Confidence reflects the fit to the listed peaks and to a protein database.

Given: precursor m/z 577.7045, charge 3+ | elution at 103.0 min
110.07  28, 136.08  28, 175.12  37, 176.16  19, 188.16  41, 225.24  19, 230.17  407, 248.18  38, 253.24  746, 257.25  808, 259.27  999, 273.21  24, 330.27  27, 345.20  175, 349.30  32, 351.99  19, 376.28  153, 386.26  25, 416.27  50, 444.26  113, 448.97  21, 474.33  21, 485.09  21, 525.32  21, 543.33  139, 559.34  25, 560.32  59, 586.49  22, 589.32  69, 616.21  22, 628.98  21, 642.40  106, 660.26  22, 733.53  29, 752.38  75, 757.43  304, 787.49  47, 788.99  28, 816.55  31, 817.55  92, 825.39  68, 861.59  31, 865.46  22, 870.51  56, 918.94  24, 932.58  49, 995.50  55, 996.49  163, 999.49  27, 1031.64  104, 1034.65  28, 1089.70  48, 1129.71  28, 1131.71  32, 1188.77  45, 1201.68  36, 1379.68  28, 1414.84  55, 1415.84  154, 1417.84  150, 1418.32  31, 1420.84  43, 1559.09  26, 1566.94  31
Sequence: [TMT6plex]-DVVVDIQK[TMT6plex]K[TMT6plex]
Confidence: firm
Other candidates: nothing close
Formula: C70[13C]12H142N15[15N]3O21
Calculated mass: 1730.0911 Da
Matched intensity: 27%
Source protein: Nuclear migration protein nudC (MGAL_10B074680, A0A8B6GXZ3)
Position in protein: 199-207
Fragment matches: 230.17 [whole tag], 345.20 [b1], 376.28 [y1], 416.27 [a2], 444.26 [b2], 525.32 [b3-H2O], 543.33 [b3], 642.40 [b4], 733.53 [y2], 757.43 [b5], 861.59 [y3], 870.51 [b6], 1089.70 [y5], 1188.77 [y6]

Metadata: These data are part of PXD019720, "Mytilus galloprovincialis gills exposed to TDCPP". The specimen is from Mytilus galloprovincialis. enzyme=trypsin. Measurements were performed with LTQ Orbitrap Elite as the instrument.